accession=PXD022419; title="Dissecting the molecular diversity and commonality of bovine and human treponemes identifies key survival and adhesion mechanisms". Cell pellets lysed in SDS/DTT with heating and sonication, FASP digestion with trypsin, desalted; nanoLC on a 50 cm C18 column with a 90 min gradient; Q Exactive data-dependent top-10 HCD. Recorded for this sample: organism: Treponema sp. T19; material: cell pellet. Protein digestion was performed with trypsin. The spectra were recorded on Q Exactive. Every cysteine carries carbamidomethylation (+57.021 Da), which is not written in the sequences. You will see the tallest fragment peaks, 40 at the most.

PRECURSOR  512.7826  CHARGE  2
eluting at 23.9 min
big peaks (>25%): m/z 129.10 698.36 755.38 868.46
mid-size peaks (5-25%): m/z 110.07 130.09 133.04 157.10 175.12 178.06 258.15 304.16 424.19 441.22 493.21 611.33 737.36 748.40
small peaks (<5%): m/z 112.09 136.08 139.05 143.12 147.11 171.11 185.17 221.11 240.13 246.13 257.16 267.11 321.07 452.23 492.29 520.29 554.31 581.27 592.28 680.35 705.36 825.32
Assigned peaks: y1 +R = 175.12 | y2 +E = 304.16 | y3 +H = 441.22 | y4 +I = 554.31 | y5 +G = 611.33 | y6 +S = 698.36 | y7 +G = 755.38 | y8 +I = 868.46 | b2 +GV = 157.10 | y3-NH3 = 424.19 | y6-H2O = 680.35 | a2 = 129.10 | int. IG-CO = 143.12 | int. IG = 171.11 | int. IGS-H2O = 240.13 | int. IGS = 258.15 | int. HE = 267.11 | imm. H = 110.07 | imm. R-NH3 = 112.09
Putative peptide: GVIGSGIHER
Confidence in the match: 99%
Modifications: none
Calculated monoisotopic mass: 1023.5461 Da
Precursor error: +4.4 ppm
Intensity explained: 77%
Peptide ends: one end was not made by the enzyme
Residues the ladder does not order: G1-V2